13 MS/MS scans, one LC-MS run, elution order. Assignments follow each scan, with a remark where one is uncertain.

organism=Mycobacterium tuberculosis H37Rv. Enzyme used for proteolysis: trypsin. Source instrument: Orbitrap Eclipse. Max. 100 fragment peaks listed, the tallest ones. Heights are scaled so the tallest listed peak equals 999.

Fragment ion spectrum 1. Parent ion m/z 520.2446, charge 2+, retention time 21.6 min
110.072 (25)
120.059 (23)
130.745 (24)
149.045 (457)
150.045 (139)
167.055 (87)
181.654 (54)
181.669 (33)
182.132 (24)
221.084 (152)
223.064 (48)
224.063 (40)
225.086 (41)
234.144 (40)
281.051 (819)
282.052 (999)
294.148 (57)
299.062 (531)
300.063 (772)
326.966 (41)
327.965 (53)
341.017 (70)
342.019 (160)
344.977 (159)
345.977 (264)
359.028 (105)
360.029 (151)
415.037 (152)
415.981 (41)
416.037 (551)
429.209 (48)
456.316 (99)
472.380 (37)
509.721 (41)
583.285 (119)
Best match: GGGDGLPHDSK
Probability correct: 0.60
Other candidates: something else (0.40)
Peak assignments: Imm-H = 110.07 | y2 = 234.14 | y5 = 583.29

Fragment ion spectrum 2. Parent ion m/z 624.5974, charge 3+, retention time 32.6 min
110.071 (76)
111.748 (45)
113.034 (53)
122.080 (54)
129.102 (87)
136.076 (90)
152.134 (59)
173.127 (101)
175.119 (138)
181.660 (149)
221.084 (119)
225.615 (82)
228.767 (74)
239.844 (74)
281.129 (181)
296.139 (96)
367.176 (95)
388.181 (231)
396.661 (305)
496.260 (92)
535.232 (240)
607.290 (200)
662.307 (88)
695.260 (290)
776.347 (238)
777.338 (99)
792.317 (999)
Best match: QAGGHQVDATDPC[Carbamidomethyl]C[Carbamidomethyl]AER
Probability correct: 0.90
Peak assignments: Imm-H = 110.07 | y1 = 175.12 | b6-H2O++ = 281.13 | b4-H2O = 296.14 | b8-H2O++ = 388.18 | y6++ = 396.66 | y4 = 535.23 | y5 = 695.26 | y6 = 792.32

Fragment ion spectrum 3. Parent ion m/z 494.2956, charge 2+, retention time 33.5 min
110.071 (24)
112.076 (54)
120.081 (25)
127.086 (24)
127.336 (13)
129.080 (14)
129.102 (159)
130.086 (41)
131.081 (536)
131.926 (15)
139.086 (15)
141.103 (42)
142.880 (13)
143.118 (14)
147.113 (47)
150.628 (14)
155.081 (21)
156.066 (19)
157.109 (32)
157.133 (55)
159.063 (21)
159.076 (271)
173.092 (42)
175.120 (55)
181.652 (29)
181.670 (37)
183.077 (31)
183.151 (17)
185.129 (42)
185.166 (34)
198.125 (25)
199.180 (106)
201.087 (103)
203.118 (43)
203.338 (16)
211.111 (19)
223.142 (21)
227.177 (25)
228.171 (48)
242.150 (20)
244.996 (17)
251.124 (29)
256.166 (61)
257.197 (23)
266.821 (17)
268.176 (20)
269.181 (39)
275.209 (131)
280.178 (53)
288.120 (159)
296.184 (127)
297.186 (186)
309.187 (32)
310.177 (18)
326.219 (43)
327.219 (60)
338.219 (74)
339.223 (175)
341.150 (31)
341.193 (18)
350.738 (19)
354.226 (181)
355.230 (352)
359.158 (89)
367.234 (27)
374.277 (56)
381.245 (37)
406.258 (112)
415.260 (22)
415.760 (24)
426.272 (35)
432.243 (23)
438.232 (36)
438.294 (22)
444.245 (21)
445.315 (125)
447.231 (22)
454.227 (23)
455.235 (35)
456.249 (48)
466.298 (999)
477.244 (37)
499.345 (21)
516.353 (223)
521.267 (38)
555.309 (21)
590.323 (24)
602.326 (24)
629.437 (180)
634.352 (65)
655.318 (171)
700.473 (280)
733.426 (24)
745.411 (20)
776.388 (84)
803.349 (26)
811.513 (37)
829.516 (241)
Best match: SAEALAAVKK
Probability correct: 0.99
Peak assignments: y1-H2O = 129.10 | y1-NH3 = 130.09 | a2 = 131.08 | y1 = 147.11 | b2 = 159.08 | AAV internal = 242.15 | ALA internal = 256.17 | y2-H2O = 257.20 | y2 = 275.21 | b3 = 288.12 | b4-H2O = 341.15 | y7++ = 350.74 | b4 = 359.16 | y3 = 374.28 | y8-H2O++ = 406.26 | y8++ = 415.26 | y4 = 445.32 | b5-H2O = 454.23 | y5 = 516.35 | y6 = 629.44 | y7 = 700.47 | y8-H2O = 811.51 | y8 = 829.52

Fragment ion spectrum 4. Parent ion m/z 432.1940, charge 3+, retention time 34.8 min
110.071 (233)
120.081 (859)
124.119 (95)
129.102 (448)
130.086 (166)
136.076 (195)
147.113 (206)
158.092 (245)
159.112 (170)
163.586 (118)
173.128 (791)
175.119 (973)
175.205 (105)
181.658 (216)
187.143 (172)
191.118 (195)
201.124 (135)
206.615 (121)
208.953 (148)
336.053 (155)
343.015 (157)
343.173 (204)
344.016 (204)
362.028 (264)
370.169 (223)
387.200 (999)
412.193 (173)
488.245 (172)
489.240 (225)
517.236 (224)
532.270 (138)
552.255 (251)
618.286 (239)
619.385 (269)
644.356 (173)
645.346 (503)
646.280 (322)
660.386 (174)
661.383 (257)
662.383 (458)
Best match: RADSSEFDPDR
Probability correct: 0.99
Peak assignments: Imm-F = 120.08 | y1-NH3 = 158.09 | y1 = 175.12 | b3 = 343.17 | y3-NH3 = 370.17 | y3 = 387.20 | b4-H2O = 412.19 | a5 = 489.24 | b5 = 517.24 | a6 = 618.29 | b6 = 646.28

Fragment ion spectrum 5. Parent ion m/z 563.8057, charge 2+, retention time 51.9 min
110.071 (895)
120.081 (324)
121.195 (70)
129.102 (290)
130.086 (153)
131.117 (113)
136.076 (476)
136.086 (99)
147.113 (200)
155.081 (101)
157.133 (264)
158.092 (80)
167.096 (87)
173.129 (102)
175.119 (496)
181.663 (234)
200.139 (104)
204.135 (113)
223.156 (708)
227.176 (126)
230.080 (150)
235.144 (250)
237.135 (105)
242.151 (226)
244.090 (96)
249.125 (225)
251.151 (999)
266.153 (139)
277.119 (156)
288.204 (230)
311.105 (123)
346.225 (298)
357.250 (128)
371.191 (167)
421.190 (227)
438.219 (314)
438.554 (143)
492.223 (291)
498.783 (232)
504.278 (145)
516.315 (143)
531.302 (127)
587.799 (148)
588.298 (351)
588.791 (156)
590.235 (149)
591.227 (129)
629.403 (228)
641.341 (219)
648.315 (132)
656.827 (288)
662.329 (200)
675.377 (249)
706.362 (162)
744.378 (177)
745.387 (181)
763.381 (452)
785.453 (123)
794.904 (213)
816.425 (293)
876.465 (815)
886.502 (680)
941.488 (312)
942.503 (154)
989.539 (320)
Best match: HLLTGLAGC[Carbamidomethyl]GK
Probability correct: 0.99
Peak assignments: Imm-H = 110.07 | y1-H2O = 129.10 | y1-NH3 = 130.09 | y1 = 147.11 | y2 = 204.14 | a2 = 223.16 | b2 = 251.15 | b3-H2O = 346.23 | y4 = 421.19 | y5 = 492.22 | y7 = 662.33 | y8 = 763.38 | y9 = 876.47 | y10 = 989.54
Likely interfering peptide: LQEQLAQVAK (2+), giving b2 = 242.15 | b3 = 371.19 | y5 = 516.32 | y6 = 629.40 | y8 = 886.50

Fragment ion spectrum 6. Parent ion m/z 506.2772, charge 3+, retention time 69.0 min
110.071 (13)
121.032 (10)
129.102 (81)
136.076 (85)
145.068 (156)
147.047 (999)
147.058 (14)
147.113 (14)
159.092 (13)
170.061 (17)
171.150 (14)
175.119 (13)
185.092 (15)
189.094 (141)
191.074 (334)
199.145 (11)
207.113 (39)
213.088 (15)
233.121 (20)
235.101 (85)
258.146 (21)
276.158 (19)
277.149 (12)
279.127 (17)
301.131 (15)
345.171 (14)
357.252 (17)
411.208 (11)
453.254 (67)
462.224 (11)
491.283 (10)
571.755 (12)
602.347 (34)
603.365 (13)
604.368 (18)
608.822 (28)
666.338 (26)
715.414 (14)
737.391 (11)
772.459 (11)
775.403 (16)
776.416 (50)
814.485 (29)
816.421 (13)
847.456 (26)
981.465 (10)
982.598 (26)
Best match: YAYHPLAVSASPIK
Probability correct: 0.90
Peak assignments: Imm-H = 110.07 | y1-H2O = 129.10 | Imm-Y = 136.08 | y1 = 147.11 | a2 = 207.11 | y3 = 357.25 | y6 = 602.35 | y8 = 772.46 | y10 = 982.60

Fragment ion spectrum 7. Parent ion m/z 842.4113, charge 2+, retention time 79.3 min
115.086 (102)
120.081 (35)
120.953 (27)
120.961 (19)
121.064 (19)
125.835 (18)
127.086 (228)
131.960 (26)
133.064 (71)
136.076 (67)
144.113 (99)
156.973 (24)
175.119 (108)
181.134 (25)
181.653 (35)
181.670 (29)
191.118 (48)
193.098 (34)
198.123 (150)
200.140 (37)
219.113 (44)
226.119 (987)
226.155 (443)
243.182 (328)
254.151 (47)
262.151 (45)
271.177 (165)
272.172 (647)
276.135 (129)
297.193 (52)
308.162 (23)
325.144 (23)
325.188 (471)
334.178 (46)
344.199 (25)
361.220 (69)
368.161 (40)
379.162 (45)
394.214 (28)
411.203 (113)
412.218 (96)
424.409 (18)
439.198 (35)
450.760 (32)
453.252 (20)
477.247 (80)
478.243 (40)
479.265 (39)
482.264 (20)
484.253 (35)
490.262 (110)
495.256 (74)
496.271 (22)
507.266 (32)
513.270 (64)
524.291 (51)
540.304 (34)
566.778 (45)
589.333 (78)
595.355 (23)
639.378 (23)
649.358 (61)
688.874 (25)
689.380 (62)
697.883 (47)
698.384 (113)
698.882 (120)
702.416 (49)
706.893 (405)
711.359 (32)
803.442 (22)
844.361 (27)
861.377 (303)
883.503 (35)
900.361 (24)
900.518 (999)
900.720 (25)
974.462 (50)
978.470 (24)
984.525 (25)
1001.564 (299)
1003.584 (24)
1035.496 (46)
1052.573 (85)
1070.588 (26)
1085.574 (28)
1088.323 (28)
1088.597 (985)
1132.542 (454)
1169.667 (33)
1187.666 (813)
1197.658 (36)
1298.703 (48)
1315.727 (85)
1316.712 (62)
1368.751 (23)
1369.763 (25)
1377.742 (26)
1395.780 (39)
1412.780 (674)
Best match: AFGYLPGPNGPEPDPR
Probability correct: 0.90
Peak assignments: Imm-F = 120.08 | Imm-Y = 136.08 | y1 = 175.12 | a2 = 191.12 | b2 = 219.11 | y2 = 272.17 | b3 = 276.14 | a4 = 411.20 | b4 = 439.20 | y4 = 484.25 | y11++ = 566.78 | b10 = 974.46 | y9 = 978.47 | y10 = 1035.50 | y11 = 1132.54

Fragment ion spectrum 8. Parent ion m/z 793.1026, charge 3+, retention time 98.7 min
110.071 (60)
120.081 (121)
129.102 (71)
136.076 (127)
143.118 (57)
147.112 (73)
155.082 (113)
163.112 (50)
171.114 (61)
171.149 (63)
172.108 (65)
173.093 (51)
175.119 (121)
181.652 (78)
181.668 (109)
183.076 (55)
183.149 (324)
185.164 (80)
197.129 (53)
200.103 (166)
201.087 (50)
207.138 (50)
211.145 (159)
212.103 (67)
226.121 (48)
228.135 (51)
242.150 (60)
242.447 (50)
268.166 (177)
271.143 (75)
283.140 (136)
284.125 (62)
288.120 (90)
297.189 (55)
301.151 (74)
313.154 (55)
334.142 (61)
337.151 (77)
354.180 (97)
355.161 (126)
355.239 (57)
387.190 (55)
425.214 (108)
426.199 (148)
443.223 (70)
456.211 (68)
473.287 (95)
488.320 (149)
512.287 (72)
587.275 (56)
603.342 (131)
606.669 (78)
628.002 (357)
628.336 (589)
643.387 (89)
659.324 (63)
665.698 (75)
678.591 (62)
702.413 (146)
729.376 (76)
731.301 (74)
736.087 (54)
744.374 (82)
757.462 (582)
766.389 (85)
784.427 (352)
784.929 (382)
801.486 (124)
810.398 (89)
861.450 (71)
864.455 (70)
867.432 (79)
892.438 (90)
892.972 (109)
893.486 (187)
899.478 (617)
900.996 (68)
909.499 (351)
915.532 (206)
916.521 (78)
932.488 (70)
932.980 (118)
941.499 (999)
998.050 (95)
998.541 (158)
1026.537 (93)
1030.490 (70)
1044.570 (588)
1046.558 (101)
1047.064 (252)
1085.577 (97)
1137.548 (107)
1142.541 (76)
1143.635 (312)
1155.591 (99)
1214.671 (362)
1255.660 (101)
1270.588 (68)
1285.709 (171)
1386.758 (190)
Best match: ATLPLPGGTTTLVEHM[Oxidation]VGILGQR
Probability correct: 0.99
Peak assignments: Imm-H = 110.07 | b2-H2O = 155.08 | b2 = 173.09 | y1 = 175.12 | PGG internal = 212.10 | b3-H2O = 268.17 | y4 = 473.29 | y6 = 643.39 | y16++ = 864.46 | y17++ = 892.97 | b10 = 909.50 | y18-H2O++ = 932.49 | y18-NH3++ = 932.98 | y18++ = 941.50 | y19++ = 998.05 | y9 = 1026.54 | y20++ = 1046.56 | y10 = 1155.59
Likely interfering peptide: QATAAVENVVDTIVR (2+), giving b2 = 200.10 | b3 = 301.15 | b5 = 443.22 | y4 = 488.32 | y5 = 603.34 | y6 = 702.41 | y7 = 801.49 | y9 = 1044.57 | y10 = 1143.64 | y11 = 1214.67 | y12 = 1285.71 | y13 = 1386.76

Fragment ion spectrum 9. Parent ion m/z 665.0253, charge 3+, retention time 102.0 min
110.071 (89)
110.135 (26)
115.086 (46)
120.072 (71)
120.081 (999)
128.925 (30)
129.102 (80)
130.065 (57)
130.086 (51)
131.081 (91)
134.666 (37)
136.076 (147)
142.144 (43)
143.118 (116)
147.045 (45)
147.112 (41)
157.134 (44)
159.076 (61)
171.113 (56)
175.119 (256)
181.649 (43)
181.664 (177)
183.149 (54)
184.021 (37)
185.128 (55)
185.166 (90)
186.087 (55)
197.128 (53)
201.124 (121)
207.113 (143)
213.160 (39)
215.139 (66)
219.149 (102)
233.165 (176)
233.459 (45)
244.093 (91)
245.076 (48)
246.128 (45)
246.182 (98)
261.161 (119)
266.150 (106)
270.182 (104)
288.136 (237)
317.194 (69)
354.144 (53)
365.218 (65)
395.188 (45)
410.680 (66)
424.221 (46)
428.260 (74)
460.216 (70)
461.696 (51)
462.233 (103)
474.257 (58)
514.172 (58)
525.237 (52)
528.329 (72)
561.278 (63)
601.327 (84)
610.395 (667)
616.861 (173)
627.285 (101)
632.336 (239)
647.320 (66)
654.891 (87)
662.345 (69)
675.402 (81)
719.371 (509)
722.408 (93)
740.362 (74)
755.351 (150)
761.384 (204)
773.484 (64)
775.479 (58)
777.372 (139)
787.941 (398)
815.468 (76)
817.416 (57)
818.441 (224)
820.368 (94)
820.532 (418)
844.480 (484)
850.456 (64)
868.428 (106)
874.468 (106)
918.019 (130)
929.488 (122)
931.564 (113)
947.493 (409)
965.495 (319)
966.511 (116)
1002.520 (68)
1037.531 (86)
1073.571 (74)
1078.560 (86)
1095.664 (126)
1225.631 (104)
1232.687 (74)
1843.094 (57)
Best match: AVLQSTDTLVFVSGITADR
Probability correct: 0.90
Peak assignments: Imm-F = 120.08 | a2 = 143.12 | b2 = 171.11 | y1 = 175.12 | y4 = 462.23 | y9-H2O++ = 474.26 | y6 = 632.34 | y7 = 719.37 | y8 = 818.44 | b9 = 929.49 | y9-H2O = 947.49 | y9 = 965.50
Likely interfering peptide: ASFLDQVHFQPLPPAVVK (3+), giving y1 = 147.11 | b2 = 159.08 | y2 = 246.18 | y6 = 610.40 | b7 = 761.38 | y8 = 820.53 | y10 = 1095.66

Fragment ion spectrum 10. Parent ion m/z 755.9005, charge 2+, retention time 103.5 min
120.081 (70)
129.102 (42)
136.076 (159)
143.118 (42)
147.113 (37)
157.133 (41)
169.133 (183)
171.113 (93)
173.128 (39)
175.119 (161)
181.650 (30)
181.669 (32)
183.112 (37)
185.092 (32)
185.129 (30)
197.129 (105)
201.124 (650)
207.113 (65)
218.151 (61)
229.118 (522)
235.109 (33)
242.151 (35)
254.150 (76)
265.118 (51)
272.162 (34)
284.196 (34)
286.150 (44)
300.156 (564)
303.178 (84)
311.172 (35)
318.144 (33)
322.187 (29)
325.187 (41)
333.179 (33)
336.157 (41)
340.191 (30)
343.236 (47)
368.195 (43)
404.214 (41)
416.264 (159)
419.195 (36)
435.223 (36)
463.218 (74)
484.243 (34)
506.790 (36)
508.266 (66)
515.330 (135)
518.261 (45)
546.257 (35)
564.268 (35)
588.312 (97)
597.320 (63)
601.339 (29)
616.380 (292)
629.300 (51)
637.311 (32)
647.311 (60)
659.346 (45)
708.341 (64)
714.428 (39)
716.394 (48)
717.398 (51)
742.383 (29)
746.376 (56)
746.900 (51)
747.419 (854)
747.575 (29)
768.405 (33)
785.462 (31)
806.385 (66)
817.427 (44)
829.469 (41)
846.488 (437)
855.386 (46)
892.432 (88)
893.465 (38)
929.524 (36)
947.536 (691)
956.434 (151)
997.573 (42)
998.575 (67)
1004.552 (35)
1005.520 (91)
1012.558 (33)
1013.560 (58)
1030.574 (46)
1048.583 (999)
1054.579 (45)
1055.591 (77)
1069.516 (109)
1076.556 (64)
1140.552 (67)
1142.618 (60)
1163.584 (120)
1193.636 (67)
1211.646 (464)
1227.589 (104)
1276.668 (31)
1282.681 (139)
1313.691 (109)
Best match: DLAYTTVMTVLQR
Probability correct: 0.99
Peak assignments: Imm-Y = 136.08 | LA-CO internal = 157.13 | y1 = 175.12 | LA internal = 185.13 | a2 = 201.12 | AY-CO internal = 207.11 | b2 = 229.12 | AY internal = 235.11 | LQ internal = 242.15 | YT internal = 265.12 | a3 = 272.16 | y2-NH3 = 286.15 | b3 = 300.16 | y2 = 303.18 | AYT-H2O internal = 318.14 | AYT internal = 336.16 | y3 = 416.26 | a4 = 435.22 | b4 = 463.22 | y4 = 515.33 | b5-H2O = 546.26 | b5 = 564.27 | y10-H2O++ = 597.32 | y5 = 616.38 | b6-H2O = 647.31 | b7-H2O = 746.38 | parent-H2O++ = 746.90 | y6 = 747.42 | y7-NH3 = 829.47 | y7 = 846.49 | y8-H2O = 929.52 | y8 = 947.54 | y9-H2O = 1030.57 | y9 = 1048.58 | y10-H2O = 1193.64 | y10 = 1211.65 | y11 = 1282.68
Likely interfering peptide: VALSALTM[Oxidation]AEWFR (2+), giving b2 = 171.11 | b3 = 284.20 | y2 = 322.19 | y3 = 508.27 | y4 = 637.31 | y6 = 855.39 | y7 = 956.43 | y8 = 1069.52 | y9 = 1140.55 | y10 = 1227.59

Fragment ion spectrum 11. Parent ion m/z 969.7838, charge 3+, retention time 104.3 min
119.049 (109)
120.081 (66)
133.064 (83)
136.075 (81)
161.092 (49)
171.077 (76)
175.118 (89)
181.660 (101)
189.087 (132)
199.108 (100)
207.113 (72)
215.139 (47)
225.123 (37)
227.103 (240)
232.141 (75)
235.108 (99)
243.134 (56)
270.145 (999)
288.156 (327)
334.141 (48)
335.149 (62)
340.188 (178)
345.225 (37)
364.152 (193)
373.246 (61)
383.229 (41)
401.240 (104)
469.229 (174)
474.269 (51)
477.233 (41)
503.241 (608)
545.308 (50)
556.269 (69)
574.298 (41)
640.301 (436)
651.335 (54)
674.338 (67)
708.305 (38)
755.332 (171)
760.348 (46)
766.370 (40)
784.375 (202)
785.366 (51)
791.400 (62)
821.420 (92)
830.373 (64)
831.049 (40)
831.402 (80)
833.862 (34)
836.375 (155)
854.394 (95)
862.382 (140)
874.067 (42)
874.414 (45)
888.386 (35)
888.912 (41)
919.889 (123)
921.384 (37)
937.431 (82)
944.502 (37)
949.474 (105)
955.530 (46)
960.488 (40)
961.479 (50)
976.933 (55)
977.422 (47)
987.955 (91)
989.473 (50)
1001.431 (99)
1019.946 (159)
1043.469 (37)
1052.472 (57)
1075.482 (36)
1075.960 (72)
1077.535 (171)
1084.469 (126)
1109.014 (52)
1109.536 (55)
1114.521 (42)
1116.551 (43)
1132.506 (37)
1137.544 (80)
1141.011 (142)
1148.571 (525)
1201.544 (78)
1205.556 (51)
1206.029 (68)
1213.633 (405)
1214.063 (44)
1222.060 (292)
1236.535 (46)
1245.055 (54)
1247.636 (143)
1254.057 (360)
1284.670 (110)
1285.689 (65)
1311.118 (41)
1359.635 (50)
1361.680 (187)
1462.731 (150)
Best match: TSVLPELESLDGFC[Carbamidomethyl]SASLM[Oxidation]VDHPAC[Carbamidomethyl]R
Probability correct: 0.99
Peak assignments: Imm-F = 120.08 | a2 = 161.09 | b2-H2O = 171.08 | y1 = 175.12 | b2 = 189.09 | PE-CO internal = 199.11 | EL-CO internal = 215.14 | EL-H2O internal = 225.12 | PE internal = 227.10 | EL internal = 243.13 | b3-H2O = 270.15 | b3 = 288.16 | y2 = 335.15 | LPE internal = 340.19 | a4 = 373.25 | b4-H2O = 383.23 | b4 = 401.24 | PELE internal = 469.23 | y4 = 503.24 | y5 = 640.30 | y6 = 755.33 | y15-CH4SO++ = 830.37 | y14++ = 833.86 | y7-H2O = 836.38 | y7 = 854.39 | y15++ = 862.38 | y23+++ = 874.07 | y16++ = 919.89 | y8-CH4SO = 937.43 | y8 = 1001.43 | y18++ = 1019.95 | y19-CH4SO++ = 1052.47 | y19-NH3++ = 1075.96 | y19++ = 1084.47 | y20-CH4SO++ = 1109.01 | y9 = 1114.52 | y20-NH3++ = 1132.51 | y10-CH4SO = 1137.54 | y20++ = 1141.01 | y10 = 1201.54 | y22-CH4SO++ = 1222.06 | y22-H2O++ = 1245.06 | y22++ = 1254.06 | y12 = 1359.64
Likely interfering peptide: FADSSFAPTALAWGLDNR (2+), giving b3 = 334.14 | y5 = 574.30 | y8 = 944.50 | y11 = 1213.63 | y12 = 1284.67

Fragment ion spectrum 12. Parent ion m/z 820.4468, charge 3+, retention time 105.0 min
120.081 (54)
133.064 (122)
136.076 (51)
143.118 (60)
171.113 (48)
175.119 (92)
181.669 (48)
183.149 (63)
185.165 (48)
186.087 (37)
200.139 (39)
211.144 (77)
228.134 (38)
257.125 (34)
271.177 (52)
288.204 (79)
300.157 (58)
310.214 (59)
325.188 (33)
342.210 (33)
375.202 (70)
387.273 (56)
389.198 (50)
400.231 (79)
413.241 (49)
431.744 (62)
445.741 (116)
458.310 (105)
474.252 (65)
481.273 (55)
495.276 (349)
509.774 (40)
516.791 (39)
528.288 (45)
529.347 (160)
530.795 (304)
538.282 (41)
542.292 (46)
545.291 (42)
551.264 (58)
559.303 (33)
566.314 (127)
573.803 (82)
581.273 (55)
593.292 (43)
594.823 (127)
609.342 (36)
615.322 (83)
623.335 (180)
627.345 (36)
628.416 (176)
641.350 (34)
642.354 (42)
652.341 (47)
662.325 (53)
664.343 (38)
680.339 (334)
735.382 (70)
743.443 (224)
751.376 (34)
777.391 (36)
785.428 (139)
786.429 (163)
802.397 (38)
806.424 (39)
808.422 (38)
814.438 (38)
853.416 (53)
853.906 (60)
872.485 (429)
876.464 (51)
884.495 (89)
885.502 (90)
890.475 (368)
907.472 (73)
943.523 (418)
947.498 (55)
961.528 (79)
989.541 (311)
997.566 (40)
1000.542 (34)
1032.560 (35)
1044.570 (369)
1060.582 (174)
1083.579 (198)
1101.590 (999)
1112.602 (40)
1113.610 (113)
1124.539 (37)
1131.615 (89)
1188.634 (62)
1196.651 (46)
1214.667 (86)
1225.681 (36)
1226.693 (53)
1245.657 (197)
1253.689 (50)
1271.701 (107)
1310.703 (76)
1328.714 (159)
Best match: IGSAHDVPLVAAGGLGTAEDVAAVLR
Probability correct: 0.99
Peak assignments: a2 = 143.12 | b2 = 171.11 | y1 = 175.12 | PL-CO internal = 183.15 | AGG internal = 186.09 | PL internal = 211.14 | GGL internal = 228.13 | AAGG internal = 257.13 | y2-NH3 = 271.18 | y2 = 288.20 | VPL internal = 310.21 | y3 = 387.27 | b8++ = 389.20 | b9++ = 445.74 | y4 = 458.31 | b10++ = 495.28 | y5 = 529.35 | b11++ = 530.80 | y11-H2O++ = 542.29 | b12++ = 566.31 | b6 = 581.27 | b13++ = 594.82 | b14++ = 623.34 | y13-H2O++ = 627.35 | y6 = 628.42 | a7 = 652.34 | b7-H2O = 662.33 | b7 = 680.34 | y7 = 743.44 | b8 = 777.39 | y17++ = 785.43 | parent-H2O+++ = 814.44 | y8 = 872.49 | b9 = 890.48 | y9 = 943.52 | b10 = 989.54 | y10 = 1044.57 | b11 = 1060.58 | y11-H2O = 1083.58 | y11 = 1101.59 | b12-H2O = 1113.61 | b12 = 1131.62 | b13 = 1188.63 | y12 = 1214.67 | b14 = 1245.66 | y13-H2O = 1253.69 | y13 = 1271.70 | y14-H2O = 1310.70 | y14 = 1328.71

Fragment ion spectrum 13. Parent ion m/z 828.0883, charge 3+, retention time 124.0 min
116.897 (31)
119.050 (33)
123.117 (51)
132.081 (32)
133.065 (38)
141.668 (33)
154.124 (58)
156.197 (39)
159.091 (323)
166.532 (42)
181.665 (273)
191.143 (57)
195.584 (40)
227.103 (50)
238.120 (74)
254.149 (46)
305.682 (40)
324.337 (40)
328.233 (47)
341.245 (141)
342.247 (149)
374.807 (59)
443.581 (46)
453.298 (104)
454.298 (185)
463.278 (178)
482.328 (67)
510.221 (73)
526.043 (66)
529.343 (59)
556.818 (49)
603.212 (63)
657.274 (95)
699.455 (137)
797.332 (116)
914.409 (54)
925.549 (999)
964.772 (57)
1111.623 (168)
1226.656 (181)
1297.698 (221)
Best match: [Acetyl]-TGPTEESAVATVADWPEGLAAVLR
Probability correct: 0.90
Peak assignments: Imm-W = 159.09 | PE internal = 227.10 | y9++ = 463.28 | b5-H2O = 510.22 | y5 = 529.34 | b6 = 657.27 | y7 = 699.46 | b8-H2O = 797.33 | b9 = 914.41 | y9 = 925.55 | y10 = 1111.62 | y11 = 1226.66 | y12 = 1297.70